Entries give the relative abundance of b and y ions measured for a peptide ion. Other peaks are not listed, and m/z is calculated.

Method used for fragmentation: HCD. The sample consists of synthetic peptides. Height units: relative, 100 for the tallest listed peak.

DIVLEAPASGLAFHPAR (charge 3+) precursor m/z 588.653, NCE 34
```
1) 175.119 / 11% [y1]
2) 229.118 / 79% [b2]
3) 240.638 / 1% [y4++]
4) 246.156 / 2% [y2]
5) 314.172 / 9% [y5++]
6) 328.187 / 45% [b3]
7) 343.209 / 42% [y3]
8) 349.690 / 2% [y6++]
9) 406.232 / 1% [y7++]
10) 434.743 / 2% [y8++]
11) 441.271 / 6% [b4]
12) 478.259 / 12% [y9++]
13) 480.268 / 20% [y4]
14) 513.778 / 7% [y10++]
15) 562.304 / 100% [y11++]
16) 570.313 / 3% [b5]
17) 597.823 / 33% [y12++]
18) 627.336 / 18% [y5]
19) 641.350 / 1% [b6]
20) 662.344 / 8% [y13++]
21) 698.373 / 24% [y6]
22) 718.886 / 7% [y14++]
23) 768.420 / 2% [y15++]
24) 811.457 / 5% [y7]
25) 868.479 / 13% [y8]
26) 955.511 / 19% [y9]
27) 1026.548 / 10% [y10]
28) 1123.601 / 16% [y11]
29) 1194.638 / 3% [y12]
30) 1323.680 / 1% [y13]
```

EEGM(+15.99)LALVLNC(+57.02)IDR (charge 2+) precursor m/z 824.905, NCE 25
```
1) 175.119 / 7% [y1]
2) 259.092 / 3% [b2]
3) 290.146 / 8% [y2]
4) 316.114 / 3% [b3]
5) 403.230 / 4% [y3]
6) 463.149 / 13% [b4]
7) 501.774 / 1% [y8++]
8) 563.261 / 13% [y4]
9) 576.233 / 11% [b5]
10) 593.834 / 1% [y10++]
11) 647.271 / 17% [b6]
12) 667.352 / 2% [y11++]
13) 677.304 / 47% [y5]
14) 695.863 / 7% [y12++]
15) 760.355 / 17% [b7]
16) 790.388 / 100% [y6]
17) 859.423 / 18% [b8]
18) 889.456 / 89% [y7]
19) 972.507 / 6% [b9]
20) 1002.540 / 88% [y8]
21) 1073.577 / 67% [y9]
22) 1086.550 / 1% [b10]
23) 1186.661 / 28% [y10]
24) 1246.581 / 1% [b11]
25) 1333.697 / 1% [y11]
26) 1359.665 / 1% [b12]
27) 1390.718 / 5% [y12]
```

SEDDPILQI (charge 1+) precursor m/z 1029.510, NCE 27
```
1) 217.082 / 7% [b2]
2) 260.160 / 7% [y2]
3) 373.245 / 10% [y3]
4) 447.136 / 31% [b4]
5) 544.189 / 41% [b5]
6) 583.381 / 43% [y5]
7) 657.273 / 81% [b6]
8) 770.357 / 100% [b7]
9) 898.415 / 47% [b8]
```

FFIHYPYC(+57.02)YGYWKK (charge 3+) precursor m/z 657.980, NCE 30
```
1) 147.113 / 39% [y1]
2) 275.208 / 37% [y2]
3) 295.144 / 52% [b2]
4) 341.190 / 6% [y5++]
5) 403.205 / 7% [b6++]
6) 422.721 / 16% [y6++]
7) 461.287 / 24% [y3]
8) 484.737 / 7% [b7++]
9) 502.737 / 15% [y7++]
10) 545.287 / 35% [b4]
11) 624.350 / 21% [y4]
12) 632.795 / 32% [y9++]
13) 681.372 / 93% [y5]
14) 708.350 / 73% [b5]
15) 714.326 / 35% [y10++]
16) 782.856 / 44% [y11++]
17) 805.403 / 8% [b6]
18) 839.398 / 32% [y12++]
19) 844.435 / 100% [y6]
20) 912.932 / 25% [y13++]
21) 968.466 / 45% [b7]
22) 1004.466 / 57% [y7]
23) 1128.497 / 16% [b8]
24) 1167.529 / 7% [y8]
25) 1264.582 / 64% [y9]
26) 1427.645 / 8% [y10]
```

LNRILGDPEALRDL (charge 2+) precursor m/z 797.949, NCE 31
```
1) 132.102 / 1% [y1]
2) 228.134 / 1% [b2]
3) 247.129 / 1% [y2]
4) 384.235 / 5% [b3]
5) 403.230 / 1% [y3]
6) 497.319 / 1% [b4]
7) 504.777 / 1% [b9++]
8) 516.314 / 1% [y4]
9) 540.296 / 1% [b10++]
10) 587.351 / 7% [y5]
11) 610.404 / 2% [b5]
12) 667.425 / 1% [b6]
13) 674.888 / 4% [b12++]
14) 684.386 / 4% [y12++]
15) 732.402 / 13% [b13++]
16) 741.407 / 33% [y13++]
17) 782.452 / 100% [b7]
18) 813.446 / 96% [y7]
19) 879.505 / 1% [b8]
20) 928.473 / 1% [y8]
21) 985.495 / 3% [y9]
22) 1008.547 / 4% [b9]
23) 1079.584 / 2% [b10]
24) 1098.579 / 3% [y10]
25) 1192.668 / 1% [b11]
26) 1211.663 / 3% [y11]
```

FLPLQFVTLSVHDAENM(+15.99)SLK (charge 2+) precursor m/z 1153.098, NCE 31
```
1) 147.113 / 3% [y1]
2) 260.197 / 2% [y2]
3) 261.160 / 22% [b2]
4) 347.229 / 9% [y3]
5) 358.213 / 16% [b3]
6) 471.297 / 4% [b4]
7) 494.264 / 3% [y4]
8) 599.355 / 7% [b5]
9) 608.307 / 9% [y5]
10) 737.350 / 3% [y6]
11) 746.424 / 13% [b6]
12) 808.387 / 12% [y7]
13) 845.492 / 7% [b7]
14) 853.925 / 7% [y15++]
15) 917.954 / 7% [y16++]
16) 923.414 / 18% [y8]
17) 1023.022 / 65% [y18++]
18) 1023.504 / 100% [b18++]
19) 1060.473 / 39% [y9]
20) 1159.541 / 13% [y10]
21) 1246.573 / 38% [y11]
22) 1359.657 / 14% [y12]
23) 1460.705 / 27% [y13]
24) 1559.773 / 12% [y14]
25) 1706.842 / 8% [y15]
```

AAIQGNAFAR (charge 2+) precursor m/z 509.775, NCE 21
```
1) 143.081 / 9% [b2]
2) 175.119 / 4% [y1]
3) 246.156 / 6% [y2]
4) 256.166 / 29% [b3]
5) 289.656 / 1% [y5++]
6) 382.196 / 28% [y7++]
7) 384.224 / 15% [b4]
8) 393.224 / 8% [y3]
9) 438.738 / 100% [y8++]
10) 441.246 / 3% [b5]
11) 464.262 / 6% [y4]
12) 474.257 / 8% [y9++]
13) 555.289 / 1% [b6]
14) 578.305 / 8% [y5]
15) 626.326 / 2% [b7]
16) 635.326 / 72% [y6]
17) 763.385 / 58% [y7]
18) 773.394 / 1% [b8]
19) 844.431 / 1% [b9]
20) 876.469 / 7% [y8]
21) 947.506 / 1% [y9]
```